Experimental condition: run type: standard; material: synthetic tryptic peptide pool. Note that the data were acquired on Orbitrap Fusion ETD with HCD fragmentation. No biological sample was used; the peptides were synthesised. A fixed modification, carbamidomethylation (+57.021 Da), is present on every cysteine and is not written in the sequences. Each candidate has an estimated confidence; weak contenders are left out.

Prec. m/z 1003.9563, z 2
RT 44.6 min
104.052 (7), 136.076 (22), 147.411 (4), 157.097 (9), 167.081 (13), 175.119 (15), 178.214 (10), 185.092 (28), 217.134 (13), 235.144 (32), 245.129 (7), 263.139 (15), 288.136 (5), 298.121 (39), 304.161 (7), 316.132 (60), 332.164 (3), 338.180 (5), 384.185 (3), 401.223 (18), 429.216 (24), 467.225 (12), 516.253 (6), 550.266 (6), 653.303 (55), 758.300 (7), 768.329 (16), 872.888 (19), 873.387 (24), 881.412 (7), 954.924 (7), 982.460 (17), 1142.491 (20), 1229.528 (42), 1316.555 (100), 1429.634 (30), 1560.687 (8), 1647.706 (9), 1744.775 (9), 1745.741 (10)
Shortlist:
- VYPSMISSCTIDWYER: 99%
Cleavages seen: 14 of 15; Precursor neutral mass: 2005.898 Da; Order taken from the database: V1-Y2
Ions assigned: 175.12 [y1], 304.16 [y2], 467.23 [y3], 653.30 [y4], 768.33 [y5], 881.41 [y6], 982.46 [y7], 1142.49 [y8], 1229.53 [y9], 1316.56 [y10], 1429.63 [y11], 1560.69 [y12], 1647.71 [y13], 1744.78 [y14], 872.89 [y14²⁺], 263.14 [b2], 245.13 [b2-H2O], 429.22 [b4-H2O], 235.14 [a2], 157.10 [internal-PS-CO], 167.08 [internal-PS-H2O], 185.09 [internal-PS], 298.12 [internal-PSM-H2O], 316.13 [internal-PSM], 332.16 [internal-SMI], 516.25 [internal-PSMIS], 104.05 [immonium M], 136.08 [immonium Y], 873.39 [y14²⁺ 13C]